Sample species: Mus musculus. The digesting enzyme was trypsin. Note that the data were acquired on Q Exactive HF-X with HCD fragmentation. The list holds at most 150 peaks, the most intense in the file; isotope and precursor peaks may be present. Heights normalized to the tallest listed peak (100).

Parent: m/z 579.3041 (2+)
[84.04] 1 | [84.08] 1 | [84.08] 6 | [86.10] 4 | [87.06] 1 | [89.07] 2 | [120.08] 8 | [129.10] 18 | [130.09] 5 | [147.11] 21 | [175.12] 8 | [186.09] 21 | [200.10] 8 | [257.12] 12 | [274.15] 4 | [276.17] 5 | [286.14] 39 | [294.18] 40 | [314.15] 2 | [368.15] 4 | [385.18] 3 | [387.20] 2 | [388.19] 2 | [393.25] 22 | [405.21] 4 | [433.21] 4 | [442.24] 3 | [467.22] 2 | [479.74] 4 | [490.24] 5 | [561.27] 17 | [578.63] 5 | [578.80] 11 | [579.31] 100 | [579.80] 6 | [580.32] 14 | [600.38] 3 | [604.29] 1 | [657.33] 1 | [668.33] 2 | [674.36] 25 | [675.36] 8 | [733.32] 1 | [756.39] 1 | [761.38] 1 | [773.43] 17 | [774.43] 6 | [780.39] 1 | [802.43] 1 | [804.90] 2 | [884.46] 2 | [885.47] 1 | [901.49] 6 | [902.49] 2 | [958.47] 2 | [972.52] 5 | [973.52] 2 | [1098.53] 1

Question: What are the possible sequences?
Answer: ANAQVLANNSR (prob. 0.99)

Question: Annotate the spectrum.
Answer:
y_6	674.36
b_2	186.09
y_5	561.27
y_7	773.43
b_3	257.12
y_1	175.12
y_6 iso1	675.36
y_8	901.49
y_7 iso1	774.43
y_9	972.52
y_4	490.24
imm L/I	86.10
b_4-NH3	368.15
b_4	385.18
y_8-H2O^2+	442.24
b_5-NH3	467.22
y_8 iso1	902.49
y_9 iso1	973.52
y_8-NH3	884.46
internal NAQ	314.15
imm Q-NH3	84.04
y_6-NH3	657.33
imm N	87.06
y_8-NH3 iso1	885.47
y_7-NH3	756.39

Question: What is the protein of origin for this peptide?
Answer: U3 small nucleolar RNA-associated protein 25 homolog (Utp25, Q8BTT6), residues 337 to 347.

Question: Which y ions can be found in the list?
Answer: y1, y4, y5, y6, y7, y8 and y9.

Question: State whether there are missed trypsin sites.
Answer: It has none.